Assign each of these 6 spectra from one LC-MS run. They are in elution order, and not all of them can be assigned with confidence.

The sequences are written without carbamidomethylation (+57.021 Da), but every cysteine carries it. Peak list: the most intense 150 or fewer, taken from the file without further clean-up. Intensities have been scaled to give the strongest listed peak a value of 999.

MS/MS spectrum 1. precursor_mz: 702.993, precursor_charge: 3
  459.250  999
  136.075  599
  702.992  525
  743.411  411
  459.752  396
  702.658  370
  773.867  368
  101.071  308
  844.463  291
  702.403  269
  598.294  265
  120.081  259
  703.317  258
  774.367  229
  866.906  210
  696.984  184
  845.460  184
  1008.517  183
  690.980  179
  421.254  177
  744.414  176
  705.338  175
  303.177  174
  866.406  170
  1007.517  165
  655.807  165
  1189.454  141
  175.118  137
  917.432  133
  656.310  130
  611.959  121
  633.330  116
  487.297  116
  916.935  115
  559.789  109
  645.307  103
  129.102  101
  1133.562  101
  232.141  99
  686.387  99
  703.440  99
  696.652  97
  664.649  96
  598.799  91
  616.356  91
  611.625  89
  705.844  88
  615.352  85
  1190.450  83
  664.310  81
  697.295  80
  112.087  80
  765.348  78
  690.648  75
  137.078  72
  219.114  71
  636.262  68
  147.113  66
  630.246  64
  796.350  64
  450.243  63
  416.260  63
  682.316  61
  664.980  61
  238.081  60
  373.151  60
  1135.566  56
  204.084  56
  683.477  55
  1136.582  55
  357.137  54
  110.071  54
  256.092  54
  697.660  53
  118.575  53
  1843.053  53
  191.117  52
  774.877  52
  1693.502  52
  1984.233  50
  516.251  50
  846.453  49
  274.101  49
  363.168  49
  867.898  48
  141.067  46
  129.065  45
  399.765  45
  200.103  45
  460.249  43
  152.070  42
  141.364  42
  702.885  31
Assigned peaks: 175.118 y1 +R; 421.254 y3 +VF; 633.330 y5 +PD; 459.250 y7++ +QR; 598.294 y9++ +YD; 655.807 y10++ +D; 705.338 y11++ +V; 773.867 y12++ +H; 866.406 y14++ +GQ; 916.935 y15++ +T; 611.625 y15+++; 645.307 y16+++ +T; 664.310 y17+++ +G; 274.101 b3 +DGT; 697.295 b7; 796.350 b8 +V; 1189.454 b11 +DYD; 450.243 y7-H2O++; 765.348 y12-NH3++; 256.092 b3-H2O; 357.137 b4-H2O; 696.652 p-H2O+++; 696.984 p-NH3+++; 702.658 p+++; 101.071 immonium Q; 110.071 immonium H; 112.087 immonium R-NH3; 120.081 immonium F; 136.075 immonium Y; 137.078 immonium Y 13C; 459.752 y7++ 13C; 460.249 y7++ 13C2; 598.799 y9++ 13C; 611.959 y15+++ 13C; 656.310 y10++ 13C; 664.649 y17+++ 13C; 664.980 y17+++ 13C2; 702.992 p+++ 13C; 705.844 y11++ 13C; 774.367 y12++ 13C; 866.906 y14++ 13C; 917.432 y15++ 13C; 1190.450 b11 13C
Proposed peptides:
* DGTTGQHVDYDQRPDVFR as its M+1 isotope | firm
Modifications: none | Calculated mass: 2104.9562 Da | Organism: Marchantia polymorpha | Observed mass: 2105.957 Da (M+1 peak)

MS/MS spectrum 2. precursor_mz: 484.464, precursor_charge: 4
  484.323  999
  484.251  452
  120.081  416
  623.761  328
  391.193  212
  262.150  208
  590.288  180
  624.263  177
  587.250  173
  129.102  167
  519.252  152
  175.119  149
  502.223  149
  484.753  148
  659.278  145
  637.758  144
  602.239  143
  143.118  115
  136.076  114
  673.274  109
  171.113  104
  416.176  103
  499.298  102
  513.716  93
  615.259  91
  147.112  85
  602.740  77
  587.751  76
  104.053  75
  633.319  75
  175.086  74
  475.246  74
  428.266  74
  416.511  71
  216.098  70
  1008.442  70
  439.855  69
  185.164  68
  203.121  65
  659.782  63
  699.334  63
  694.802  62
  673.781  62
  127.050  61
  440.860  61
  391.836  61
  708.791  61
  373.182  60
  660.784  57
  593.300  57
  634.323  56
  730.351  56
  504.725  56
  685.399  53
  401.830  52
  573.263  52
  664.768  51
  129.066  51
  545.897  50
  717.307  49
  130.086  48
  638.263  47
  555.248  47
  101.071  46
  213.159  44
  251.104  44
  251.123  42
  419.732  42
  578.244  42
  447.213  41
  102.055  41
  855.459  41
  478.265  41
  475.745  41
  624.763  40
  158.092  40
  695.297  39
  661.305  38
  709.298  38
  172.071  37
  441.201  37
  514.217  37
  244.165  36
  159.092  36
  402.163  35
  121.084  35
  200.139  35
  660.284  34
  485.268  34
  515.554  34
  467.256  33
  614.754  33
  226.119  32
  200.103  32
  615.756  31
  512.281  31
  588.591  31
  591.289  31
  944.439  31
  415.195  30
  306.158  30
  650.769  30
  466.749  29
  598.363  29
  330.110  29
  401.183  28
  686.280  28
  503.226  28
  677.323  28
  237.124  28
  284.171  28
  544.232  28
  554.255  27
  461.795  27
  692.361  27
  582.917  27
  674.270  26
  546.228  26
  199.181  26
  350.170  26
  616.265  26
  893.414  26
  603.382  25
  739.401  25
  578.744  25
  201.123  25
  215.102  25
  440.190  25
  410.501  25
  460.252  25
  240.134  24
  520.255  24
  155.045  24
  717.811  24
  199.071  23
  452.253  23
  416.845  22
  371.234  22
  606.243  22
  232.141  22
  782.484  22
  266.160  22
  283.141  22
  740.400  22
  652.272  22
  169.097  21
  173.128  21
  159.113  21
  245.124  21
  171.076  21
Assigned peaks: -
Proposed peptides: no peptide assigned
Observed mass: 1933.827 Da

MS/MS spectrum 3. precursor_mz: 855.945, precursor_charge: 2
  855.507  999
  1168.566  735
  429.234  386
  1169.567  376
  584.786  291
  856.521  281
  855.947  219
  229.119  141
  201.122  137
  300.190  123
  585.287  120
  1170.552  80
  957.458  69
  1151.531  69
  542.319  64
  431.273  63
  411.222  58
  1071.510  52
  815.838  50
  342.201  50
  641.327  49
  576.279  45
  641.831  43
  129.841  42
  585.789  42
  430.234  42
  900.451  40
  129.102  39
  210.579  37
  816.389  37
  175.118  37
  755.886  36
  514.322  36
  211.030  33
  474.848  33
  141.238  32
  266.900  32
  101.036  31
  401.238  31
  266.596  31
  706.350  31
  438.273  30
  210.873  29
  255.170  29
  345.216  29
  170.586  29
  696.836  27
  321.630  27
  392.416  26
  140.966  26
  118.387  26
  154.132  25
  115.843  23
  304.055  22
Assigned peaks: 175.118 y1 +R; 431.273 y3 +QK; 900.451 y8; 957.458 y9 +G; 1071.510 y10 +N; 1168.566 y11 +P; 584.786 y11++; 641.327 y12++ +I; 201.122 b2 +SL; 300.190 b3 +V; 429.234 b4 +E; 542.319 b5 +I; 1151.531 y11-NH3; 576.279 y11-NH3++; 696.836 y13-H2O++; 411.222 b4-H2O; 401.238 a4; 514.322 a5; 229.119 int. VE; 342.201 int. LVE; 430.234 b4 13C; 585.287 y11++ 13C; 585.789 y11++ 13C2; 641.831 y12++ 13C; 1169.567 y11 13C
Proposed peptides:
* SLVEIPNGPEAGDQKR as its M+1 isotope | firm
Modifications: none | Calculated mass: 1708.8744 Da | Observed mass: 1709.875 Da (M+1 peak)

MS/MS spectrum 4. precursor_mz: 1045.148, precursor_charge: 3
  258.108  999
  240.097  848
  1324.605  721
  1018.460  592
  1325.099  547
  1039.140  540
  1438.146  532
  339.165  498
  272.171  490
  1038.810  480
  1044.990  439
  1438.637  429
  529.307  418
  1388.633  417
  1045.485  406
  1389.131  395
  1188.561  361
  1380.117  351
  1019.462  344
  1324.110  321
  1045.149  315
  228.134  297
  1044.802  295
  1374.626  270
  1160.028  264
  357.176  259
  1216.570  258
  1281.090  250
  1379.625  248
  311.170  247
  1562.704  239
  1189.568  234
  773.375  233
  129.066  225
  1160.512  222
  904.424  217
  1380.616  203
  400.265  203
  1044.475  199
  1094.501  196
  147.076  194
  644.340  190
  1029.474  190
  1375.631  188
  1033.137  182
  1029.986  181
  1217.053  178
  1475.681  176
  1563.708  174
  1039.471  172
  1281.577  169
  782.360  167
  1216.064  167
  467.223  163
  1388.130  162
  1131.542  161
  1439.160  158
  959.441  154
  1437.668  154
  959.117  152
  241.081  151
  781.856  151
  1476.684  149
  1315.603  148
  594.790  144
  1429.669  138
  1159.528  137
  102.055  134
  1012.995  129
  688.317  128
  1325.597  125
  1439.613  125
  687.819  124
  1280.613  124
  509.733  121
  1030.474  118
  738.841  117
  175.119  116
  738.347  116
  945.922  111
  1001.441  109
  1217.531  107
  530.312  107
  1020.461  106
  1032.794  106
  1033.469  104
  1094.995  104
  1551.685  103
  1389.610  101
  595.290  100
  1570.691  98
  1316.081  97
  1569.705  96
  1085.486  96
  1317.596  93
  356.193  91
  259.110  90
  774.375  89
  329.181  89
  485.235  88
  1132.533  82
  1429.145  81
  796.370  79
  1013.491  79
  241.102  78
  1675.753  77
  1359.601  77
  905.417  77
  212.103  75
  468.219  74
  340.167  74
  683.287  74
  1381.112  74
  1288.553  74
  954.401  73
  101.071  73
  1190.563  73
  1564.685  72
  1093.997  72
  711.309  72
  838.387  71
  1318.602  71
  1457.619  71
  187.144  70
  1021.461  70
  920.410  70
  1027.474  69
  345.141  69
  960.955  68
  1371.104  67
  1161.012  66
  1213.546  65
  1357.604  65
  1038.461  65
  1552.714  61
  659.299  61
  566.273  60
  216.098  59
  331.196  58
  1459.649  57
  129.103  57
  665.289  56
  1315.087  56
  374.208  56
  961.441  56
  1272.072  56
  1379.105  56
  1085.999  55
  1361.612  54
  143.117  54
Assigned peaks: 175.119 y1 +R; 272.171 y2 +P; 400.265 y3 +K; 529.307 y4 +E; 644.340 y5 +D; 773.375 y6 +E; 904.424 y7 +M; 1018.460 y8 +N; 509.733 y8++; 1131.542 y9 +I; 566.273 y9++; 1188.561 y10 +G; 594.790 y10++; 1317.596 y11 +E; 659.299 y11++; 1374.626 y12 +G; 687.819 y12++; 1475.681 y13 +T; 738.347 y13++; 1562.704 y14 +S; 781.856 y14++; 838.387 y15++ +L; 960.955 y18++ +SSA; 1029.474 y19++ +H; 1093.997 y20++ +E; 1159.528 y21++ +M; 1216.064 y22++ +L; 1324.110 y24++ +SE; 1388.130 y25++ +Q; 1437.668 y26++ +V; 258.108 b2 +EQ; 357.176 b3 +V; 485.235 b4 +Q; 1569.705 b14; 1001.441 y8-NH3; 1357.604 y12-NH3; 1085.486 y20-NH3++; 1272.072 y23-NH3++; 1315.087 y24-H2O++; 1315.603 y24-NH3++; 1379.105 y25-H2O++; 1379.625 y25-NH3++; 1429.145 y26-NH3++; 240.097 b2-H2O; 241.081 b2-NH3; 339.165 b3-H2O; 467.223 b4-H2O; 683.287 b6-H2O; 796.370 b7-H2O; 1439.613 b13-NH3; 1551.685 b14-H2O; 1552.714 b14-NH3; 102.055 a1; 329.181 a3; 1038.461 p-H2O+++; 1038.810 p-NH3+++; 1044.475 p+++; 216.098 int. QS; 228.134 int. QV; 345.141 int. QSE; 356.193 int. QVQ; 101.071 immonium Q; 241.102 b2-H2O 13C; 259.110 b2 13C; 340.167 b3-H2O 13C; 530.312 y4 13C; 595.290 y10++ 13C; 688.317 y12++ 13C; 774.375 y6 13C; 782.360 y14++ 13C; 1019.462 y8 13C; 1020.461 y8 13C2; 1021.461 y8 13C3; 1039.140 p-NH3+++ 13C; 1039.471 p-NH3+++ 13C2; 1044.802 p+++ 13C; 1094.501 y20++ 13C; 1094.995 y20++ 13C2; 1160.028 y21++ 13C; 1189.568 y10 13C; 1190.563 y10 13C2; 1216.570 y22++ 13C; 1318.602 y11 13C; 1324.605 y24++ 13C; 1325.099 y24++ 13C2; 1325.597 y24++ 13C3; 1375.631 y12 13C; 1380.117 y25-NH3++ 13C; 1380.616 y25-NH3++ 13C2; 1381.112 y25-NH3++ 13C3; 1388.633 y25++ 13C; 1389.131 y25++ 13C2; 1476.684 y13 13C; 1563.708 y14 13C
Proposed peptides:
* EQVQSELMEHSSALSTGEGINMEDEKPR as its M+2 isotope | firm
Modifications: none | Calculated mass: 3130.4183 Da | Observed mass: 3132.422 Da (M+2 peak)

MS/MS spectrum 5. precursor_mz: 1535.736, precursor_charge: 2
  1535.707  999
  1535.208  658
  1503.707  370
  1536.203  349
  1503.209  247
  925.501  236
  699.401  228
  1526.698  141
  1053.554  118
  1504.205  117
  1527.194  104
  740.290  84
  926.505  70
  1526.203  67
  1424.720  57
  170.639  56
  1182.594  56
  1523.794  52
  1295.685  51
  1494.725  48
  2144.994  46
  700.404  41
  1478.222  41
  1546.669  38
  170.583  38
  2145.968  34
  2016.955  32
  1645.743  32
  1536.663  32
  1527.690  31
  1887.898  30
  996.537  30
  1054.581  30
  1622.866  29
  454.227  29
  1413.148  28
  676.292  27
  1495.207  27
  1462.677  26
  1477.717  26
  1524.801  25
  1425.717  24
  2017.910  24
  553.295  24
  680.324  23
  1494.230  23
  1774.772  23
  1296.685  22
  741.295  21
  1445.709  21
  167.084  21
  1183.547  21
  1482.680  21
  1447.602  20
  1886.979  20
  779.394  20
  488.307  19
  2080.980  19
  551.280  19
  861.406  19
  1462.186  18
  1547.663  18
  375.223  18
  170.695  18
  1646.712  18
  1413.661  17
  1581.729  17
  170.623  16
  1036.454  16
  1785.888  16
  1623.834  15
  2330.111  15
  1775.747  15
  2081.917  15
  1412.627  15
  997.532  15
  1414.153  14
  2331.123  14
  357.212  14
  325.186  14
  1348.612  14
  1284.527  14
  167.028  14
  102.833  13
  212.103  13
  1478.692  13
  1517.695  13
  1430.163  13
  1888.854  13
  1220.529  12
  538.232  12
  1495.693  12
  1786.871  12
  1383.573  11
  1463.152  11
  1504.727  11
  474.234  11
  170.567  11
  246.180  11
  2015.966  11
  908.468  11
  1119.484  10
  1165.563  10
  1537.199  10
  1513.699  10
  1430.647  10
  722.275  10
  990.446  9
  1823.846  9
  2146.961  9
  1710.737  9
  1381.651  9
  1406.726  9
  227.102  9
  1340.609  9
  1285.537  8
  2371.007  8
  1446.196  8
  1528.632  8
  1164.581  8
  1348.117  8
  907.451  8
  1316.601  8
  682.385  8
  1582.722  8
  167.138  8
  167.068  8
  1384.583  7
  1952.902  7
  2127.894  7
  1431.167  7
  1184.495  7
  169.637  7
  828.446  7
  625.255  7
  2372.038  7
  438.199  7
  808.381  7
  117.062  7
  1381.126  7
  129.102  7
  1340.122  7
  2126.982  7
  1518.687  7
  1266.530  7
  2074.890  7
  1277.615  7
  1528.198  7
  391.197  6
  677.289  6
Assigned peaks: 246.180 y2 +VK; 375.223 y3 +E; 488.307 y4 +I; 699.401 y6 +PN; 828.446 y7 +E; 925.501 y8 +P; 996.537 y9 +A; 1053.554 y10 +G; 1182.594 y11 +E; 1295.685 y12 +L; 1424.720 y13 +E; 1523.794 y14 +V; 1622.866 y15 +V; 1886.979 y17 +TY; 1340.122 y24++; 1477.717 y26++ +KF; 391.197 b3 +DKF; 538.232 b4 +M(+15.99); 625.255 b5 +S; 740.290 b6 +D; 1284.527 b11; 1447.602 b12 +Y; 1546.669 b13 +V; 1645.743 b14 +V; 1774.772 b15 +E; 2144.994 b19; 1348.117 b24++; 1412.627 b25++ +E; 1462.186 b26++ +V; 129.102 y1-H2O; 357.212 y3-H2O; 682.385 y6-NH3; 908.468 y8-NH3; 1164.581 y11-H2O; 1165.563 y11-NH3; 1406.726 y13-H2O; 1445.709 y26-CH4SO++; 227.102 b2-NH3; 474.234 b4-CH4SO; 676.292 b6-CH4SO; 722.275 b6-H2O; 861.406 b8-CH4SO; 990.446 b9-CH4SO; 1036.454 b9-H2O; 1266.530 b11-H2O; 1482.680 b13-CH4SO; 1952.902 b17-CH4SO; 2080.980 b19-CH4SO; 2126.982 b19-H2O; 1526.203 p-H2O++; 1526.698 p-NH3++; 212.103 int. PN; 325.186 int. PNI; 438.199 int. PEPN; 454.227 int. EPNI; 551.280 int. PEPNI; 553.295 int. PNIEV; 680.324 int. PEPNIE; 677.289 b6-CH4SO 13C; 700.404 y6 13C; 741.295 b6 13C; 926.505 y8 13C; 997.532 y9 13C; 1285.537 b11 13C; 1296.685 y12 13C; 1348.612 b24++ 13C; 1425.717 y13 13C; 1462.677 b26++ 13C; 1478.222 y26++ 13C; 1524.801 y14 13C; 1527.194 p-NH3++ 13C; 1527.690 p-NH3++ 13C2; 1528.198 p-NH3++ 13C3; 1547.663 b13 13C
Proposed peptides:
* DKFM(+15.99)SDGKEETYVVELEGAPEPNIEVK as its M+1 isotope | firm
Modifications: oxidation on M4 | Calculated mass: 3068.4536 Da | Observed mass: 3069.457 Da (M+1 peak)

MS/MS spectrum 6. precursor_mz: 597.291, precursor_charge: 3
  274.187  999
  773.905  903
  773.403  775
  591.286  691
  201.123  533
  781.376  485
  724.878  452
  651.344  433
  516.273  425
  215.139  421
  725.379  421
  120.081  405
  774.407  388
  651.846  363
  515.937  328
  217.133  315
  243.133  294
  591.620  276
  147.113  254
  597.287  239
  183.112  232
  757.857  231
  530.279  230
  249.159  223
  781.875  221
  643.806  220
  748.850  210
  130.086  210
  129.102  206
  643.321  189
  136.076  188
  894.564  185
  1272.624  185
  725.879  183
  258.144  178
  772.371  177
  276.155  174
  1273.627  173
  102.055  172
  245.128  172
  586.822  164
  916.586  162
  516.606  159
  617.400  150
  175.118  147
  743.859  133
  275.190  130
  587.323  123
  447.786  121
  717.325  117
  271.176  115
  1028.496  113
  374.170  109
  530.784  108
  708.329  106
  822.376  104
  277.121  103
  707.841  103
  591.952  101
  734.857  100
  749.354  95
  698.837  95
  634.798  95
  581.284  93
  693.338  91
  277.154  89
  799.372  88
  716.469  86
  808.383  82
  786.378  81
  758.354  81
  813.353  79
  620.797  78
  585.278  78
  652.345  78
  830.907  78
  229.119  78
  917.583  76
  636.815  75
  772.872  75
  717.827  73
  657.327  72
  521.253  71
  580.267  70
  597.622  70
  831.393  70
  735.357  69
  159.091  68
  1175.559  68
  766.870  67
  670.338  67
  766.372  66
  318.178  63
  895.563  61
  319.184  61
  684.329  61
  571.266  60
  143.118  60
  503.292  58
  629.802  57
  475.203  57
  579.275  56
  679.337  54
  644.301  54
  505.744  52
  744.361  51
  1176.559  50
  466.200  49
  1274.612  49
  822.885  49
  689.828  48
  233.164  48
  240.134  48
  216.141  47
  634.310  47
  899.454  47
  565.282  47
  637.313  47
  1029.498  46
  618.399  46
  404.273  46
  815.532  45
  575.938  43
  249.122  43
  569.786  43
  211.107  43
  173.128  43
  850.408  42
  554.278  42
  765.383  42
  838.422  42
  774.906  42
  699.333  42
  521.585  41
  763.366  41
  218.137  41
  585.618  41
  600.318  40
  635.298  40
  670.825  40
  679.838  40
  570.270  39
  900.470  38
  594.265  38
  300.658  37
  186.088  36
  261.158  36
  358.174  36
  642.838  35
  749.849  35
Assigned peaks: 147.113 y1 +K; 276.155 y2 +E; 569.786 y10++; 643.321 y11++ +F; 707.841 y12++ +E; 781.376 y13++ +F; 521.253 y13+++; 830.907 y14++ +V; 554.278 y14+++; 229.119 b2 +EV; 765.383 b6; 129.102 y1-H2O; 130.086 y1-NH3; 258.144 y2-H2O; 634.310 y11-H2O++; 698.837 y12-H2O++; 772.371 y13-H2O++; 211.107 b2-H2O; 358.174 b3-H2O; 102.055 a1; 201.123 a2; 591.286 p-H2O+++; 597.287 p+++; 120.081 immonium F; 521.585 y13+++ 13C; 591.620 p-H2O+++ 13C; 591.952 p-H2O+++ 13C2; 597.622 p+++ 13C; 699.333 y12-H2O++ 13C; 772.872 y13-H2O++ 13C; 781.875 y13++ 13C
Proposed peptides:
* EVFEFLSSPIVVEEK with a calcium ion in place of two protons (+37.947 Da) (unlocalised) | good
Observed mass: 1788.851 Da

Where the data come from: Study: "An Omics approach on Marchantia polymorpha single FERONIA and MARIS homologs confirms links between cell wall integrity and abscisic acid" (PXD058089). Sampled organism(s): Marchantia polymorpha. Sample conditions: run type: fraction series; material: thallus with rhizoids; pooled conditions: Tak-1, Tak-2, Mpfer-1, Mpmri-1; extract: strong cation exchange fractionation; fraction: SCX fraction 7. The digestion used trypsin. Acquisition: HCD on Q Exactive Plus.